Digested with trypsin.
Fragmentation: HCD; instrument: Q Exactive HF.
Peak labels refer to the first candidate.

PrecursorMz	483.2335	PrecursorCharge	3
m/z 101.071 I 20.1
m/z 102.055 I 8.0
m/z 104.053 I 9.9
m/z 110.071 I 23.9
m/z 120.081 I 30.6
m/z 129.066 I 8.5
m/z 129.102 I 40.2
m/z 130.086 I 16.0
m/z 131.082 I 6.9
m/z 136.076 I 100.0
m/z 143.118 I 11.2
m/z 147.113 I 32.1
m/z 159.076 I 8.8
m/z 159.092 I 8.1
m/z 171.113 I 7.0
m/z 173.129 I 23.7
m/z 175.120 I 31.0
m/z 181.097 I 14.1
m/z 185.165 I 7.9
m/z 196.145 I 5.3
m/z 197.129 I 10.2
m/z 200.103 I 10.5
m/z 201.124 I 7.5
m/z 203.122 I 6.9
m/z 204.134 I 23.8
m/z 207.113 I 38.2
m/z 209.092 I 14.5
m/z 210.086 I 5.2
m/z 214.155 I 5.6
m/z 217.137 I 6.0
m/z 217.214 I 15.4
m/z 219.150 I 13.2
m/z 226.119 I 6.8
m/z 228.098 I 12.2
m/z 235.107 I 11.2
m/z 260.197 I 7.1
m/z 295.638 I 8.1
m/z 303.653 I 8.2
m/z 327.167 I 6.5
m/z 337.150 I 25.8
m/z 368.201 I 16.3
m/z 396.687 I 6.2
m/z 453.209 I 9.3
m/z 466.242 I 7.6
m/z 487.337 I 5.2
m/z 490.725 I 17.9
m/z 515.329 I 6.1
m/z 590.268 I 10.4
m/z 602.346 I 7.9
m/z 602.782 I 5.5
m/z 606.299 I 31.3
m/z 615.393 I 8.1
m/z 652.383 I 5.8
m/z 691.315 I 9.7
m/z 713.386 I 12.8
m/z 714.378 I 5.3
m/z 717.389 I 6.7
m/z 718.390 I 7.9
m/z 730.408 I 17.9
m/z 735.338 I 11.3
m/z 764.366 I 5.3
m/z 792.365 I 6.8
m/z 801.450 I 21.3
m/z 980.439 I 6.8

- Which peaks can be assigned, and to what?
  175.120: y1 +R, 453.209: y3 +YN(deam), 590.268: y4 +H, 295.638: y4(2+), 691.315: y5 +T, 792.365: y6 +T, 396.687: y6(2+), 980.439: y8 +ST, 490.725: y8(2+), 602.782: y10-NH3(2+), 209.092: b2-H2O, 337.150: b3-H2O, 102.055: a1, 327.167: a3, 101.071: imm Q, 110.071: imm H, 136.076: imm Y

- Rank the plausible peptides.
  EPQISTTTHYN(deam)R
Estimated confidence: 0.98

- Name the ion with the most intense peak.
  The ion imm Y gives the peak at m/z 136.076; it corresponds to the immonium ion of tyrosine.

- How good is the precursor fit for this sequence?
  The calculated m/z equals 483.2319; accordingly, the error equals +3.3 ppm.

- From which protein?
  Receptor-type tyrosine-protein phosphatase zeta (PTPRZ1, P23471), residues 458 to 469.

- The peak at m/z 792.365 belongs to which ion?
  m/z 792.365 represents y6, namely the last 6 residues (TTHYNR), charge 1+.